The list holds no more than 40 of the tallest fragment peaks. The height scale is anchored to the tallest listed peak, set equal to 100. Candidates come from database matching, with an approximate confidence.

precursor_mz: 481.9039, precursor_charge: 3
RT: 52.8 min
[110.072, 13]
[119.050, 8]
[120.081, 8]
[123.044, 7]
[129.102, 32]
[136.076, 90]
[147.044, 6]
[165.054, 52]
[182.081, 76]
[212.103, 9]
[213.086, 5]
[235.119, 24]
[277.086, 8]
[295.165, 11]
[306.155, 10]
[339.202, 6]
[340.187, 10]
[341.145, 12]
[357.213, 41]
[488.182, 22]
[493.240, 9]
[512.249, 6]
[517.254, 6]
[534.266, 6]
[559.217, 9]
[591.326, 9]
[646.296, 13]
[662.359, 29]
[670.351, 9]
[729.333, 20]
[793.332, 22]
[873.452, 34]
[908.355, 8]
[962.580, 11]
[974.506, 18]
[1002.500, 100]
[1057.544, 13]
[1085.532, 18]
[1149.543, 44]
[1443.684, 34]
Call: KIDPHAPNEM[Oxidation]LY
Confidence: 0.99
Alternatives: none found
Explained intensity: 75%
Protein match: Glutathione S-transferase LANCL1 (LANCL1, O43813)
Protein's organism: Homo sapiens
Measured neutral mass: 1442.690 Da
Order not shown by the fragments: K1-D3, P4-H5, P7-N8
Peak labels: imm(H) (110.07) | imm(Y) (136.08) | y1 (182.08) | PN internal (212.10) | DP internal (213.09) | PH internal (235.12) | EM[Oxidation] internal (277.09) | y2 (295.17) | PHA internal (306.16) | b3-H2O (339.20) | b3-NH3 (340.19) | PNE internal (341.15) | b3 (357.21) | PNEM[Oxidation] internal (488.18) | b9-NH3^2 (493.24) | PHAPN internal (517.25) | b5 (591.33) | PHAPNE internal (646.30) | b6 (662.36) | b8 (873.45) | a9 (974.51) | b9 (1002.50) | b10-CH4SO (1085.53) | b10 (1149.54) | prec (1443.68)

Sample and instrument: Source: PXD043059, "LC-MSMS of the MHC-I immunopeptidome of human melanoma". Species sampled: Homo sapiens. Sample conditions: extract: MHC class I immunoprecipitated peptides. Digestion protocol: none (no protease). The instrument used was orbitrap.